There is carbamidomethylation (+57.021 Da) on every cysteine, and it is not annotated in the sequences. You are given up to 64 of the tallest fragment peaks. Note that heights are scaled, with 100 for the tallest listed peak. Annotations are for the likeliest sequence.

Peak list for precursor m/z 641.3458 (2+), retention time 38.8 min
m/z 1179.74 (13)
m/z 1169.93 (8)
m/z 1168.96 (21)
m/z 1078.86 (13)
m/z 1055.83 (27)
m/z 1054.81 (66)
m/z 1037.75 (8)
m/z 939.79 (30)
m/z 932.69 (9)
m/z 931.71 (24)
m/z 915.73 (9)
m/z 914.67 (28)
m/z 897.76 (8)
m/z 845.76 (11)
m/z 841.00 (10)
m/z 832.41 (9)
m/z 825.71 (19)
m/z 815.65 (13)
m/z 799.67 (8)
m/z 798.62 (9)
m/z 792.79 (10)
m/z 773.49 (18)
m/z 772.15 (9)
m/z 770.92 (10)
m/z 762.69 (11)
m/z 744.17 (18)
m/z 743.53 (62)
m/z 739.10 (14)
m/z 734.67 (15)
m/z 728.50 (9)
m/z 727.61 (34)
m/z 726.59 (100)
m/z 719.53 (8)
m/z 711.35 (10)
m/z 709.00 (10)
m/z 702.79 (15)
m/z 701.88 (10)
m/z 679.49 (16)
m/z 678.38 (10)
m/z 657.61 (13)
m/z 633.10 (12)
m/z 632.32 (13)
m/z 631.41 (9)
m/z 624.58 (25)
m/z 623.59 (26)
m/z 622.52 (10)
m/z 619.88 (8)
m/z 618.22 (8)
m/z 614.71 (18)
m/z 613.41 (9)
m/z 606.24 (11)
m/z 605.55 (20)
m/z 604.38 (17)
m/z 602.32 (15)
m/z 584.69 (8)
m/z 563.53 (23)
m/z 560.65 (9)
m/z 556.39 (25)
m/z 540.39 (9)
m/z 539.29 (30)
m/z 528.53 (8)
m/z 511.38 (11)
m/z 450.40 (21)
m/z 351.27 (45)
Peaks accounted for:
y3 +FGK 351.27
y4 +V 450.40
y5 +L 563.53
y6 +Y 726.59
y7 +V 825.71
y8 +N 939.79
y9 +D 1054.81
y10 +N 1168.96
b5 556.39
b6 +Y 719.53
b7 +L 832.41
b8 +V 931.71
b9 +F 1078.86
y9-17 1037.75
b7-17 815.65
b8-17 914.67
y6 13C 727.61
b8-17 13C 915.73
b8 13C 932.69
y9 13C 1055.83
y10 13C 1169.93
Peptide call: INDNVYLVFGK
How sure: confident
Modified residues: none
Formula: C60H92N14O17
Mass error: +0.4 ppm
Share of listed intensity explained: 47%
Cleavages seen: 9 of 10
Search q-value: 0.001
Protein match: Putative tRNA (cytidine(34)-2'-O)-methyltransferase (TS59_0677, A0AAE2EJ41)
Residues: 98-108
Residues the ladder does not order: G10-K11

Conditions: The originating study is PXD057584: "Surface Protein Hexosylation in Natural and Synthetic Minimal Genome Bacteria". Species in the dataset: Mycoplasmoides genitalium G37 and Mycoplasma mycoides subsp. capri str. GM12. Sample conditions: strain: JCVI-Syn3A; material: membrane-enriched cell fraction; genotype: synthetic minimal genome; medium: SP4 medium with 3 mg/mL maltose; time: stationary phase; extract: trypsin/Lys-C digest, C18 cleanup. The peptides result from digestion with trypsin. Analysis was carried out on LTQ Orbitrap Velos Pro. The fragment scans are low resolution (about ±0.5 m/z).